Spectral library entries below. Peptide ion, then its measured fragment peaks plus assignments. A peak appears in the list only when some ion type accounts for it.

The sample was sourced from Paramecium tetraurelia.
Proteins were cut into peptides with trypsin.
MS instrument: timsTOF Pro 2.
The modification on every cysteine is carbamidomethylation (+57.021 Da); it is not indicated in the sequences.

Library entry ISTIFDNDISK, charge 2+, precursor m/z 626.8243
120.080 = 143 = immonium F
129.102 = 64 = y1-H2O
147.112 = 63 = y1
173.128 = 197 = a2
234.144 = 45 = y2
284.158 = 336 = b3-H2O
302.170 = 46 = b3
347.227 = 63 = y3
492.171 = 73 = int(FDND)
576.297 = 74 = y5
691.320 = 116 = y6
838.390 = 999 = y7
951.467 = 279 = y8
1139.546 = 95 = y10
Confidence: secure, 99%

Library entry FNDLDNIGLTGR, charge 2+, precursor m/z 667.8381
175.118 = 27 = y1
230.075 = 41 = int(ND)
245.091 = 56 = b2-NH3
262.117 = 155 = b2
333.187 = 117 = y3
377.144 = 396 = b3
446.267 = 62 = y4
503.292 = 892 = y5
616.373 = 231 = y6
730.413 = 405 = y7
845.444 = 999 = y8
958.527 = 323 = y9
1073.553 = 756 = y10
Confidence: secure, 99%

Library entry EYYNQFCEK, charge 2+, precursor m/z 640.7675
101.071 = 29 = immonium Q
102.055 = 36 = a1
120.081 = 28 = immonium F
129.102 = 99 = y1-H2O
130.086 = 37 = y1-NH3
136.075 = 999 = immonium Y
147.113 = 37 = y1
243.110 = 40 = int(NQ)
265.117 = 291 = a2
276.151 = 35 = y2
278.113 = 50 = int(YN)
293.111 = 55 = b2
436.184 = 48 = y3
583.251 = 68 = y4
825.350 = 94 = y6
988.409 = 56 = y7
Confidence: secure, 99%

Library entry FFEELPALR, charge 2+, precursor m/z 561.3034
86.097 = 282 = immonium L/I
120.081 = 999 = immonium F
175.118 = 83 = y1
267.148 = 749 = a2
277.116 = 51 = int(FE)
295.143 = 148 = b2
456.290 = 468 = y4
569.376 = 96 = y5
698.418 = 329 = y6
827.463 = 771 = y7
Confidence: secure, 99%

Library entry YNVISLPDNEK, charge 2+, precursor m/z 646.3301
129.102 = 15 = y1-H2O
136.075 = 350 = immonium Y
147.112 = 17 = y1
185.165 = 45 = int(VI-CO)
186.123 = 41 = int(NV-CO)
201.123 = 14 = int(IS)
213.087 = 11 = int(PD)
213.159 = 18 = int(VI)
214.118 = 37 = int(NV)
250.118 = 69 = a2
261.086 = 101 = b2-NH3
276.156 = 15 = y2
278.113 = 999 = b2
327.130 = 38 = int(PDN)
327.201 = 20 = int(NVI)
349.186 = 23 = a3
360.155 = 14 = b3-NH3
373.171 = 26 = y3-NH3
377.181 = 314 = b3
390.197 = 105 = y3
456.171 = 96 = int(PDNE)
462.272 = 14 = a4
490.265 = 12 = b4
505.224 = 26 = y4
559.287 = 24 = b5-H2O
577.298 = 10 = b5
584.268 = 41 = y5-H2O
585.251 = 100 = y5-NH3
602.277 = 783 = y5
697.348 = 11 = y6-H2O
698.337 = 11 = y6-NH3
715.360 = 153 = y6
784.380 = 12 = y7-H2O
785.372 = 15 = y7-NH3
802.392 = 658 = y7
897.467 = 16 = y8-H2O
898.456 = 16 = y8-NH3
915.476 = 561 = y8
1014.543 = 238 = y9
1128.596 = 29 = y10
Confidence: secure, 99%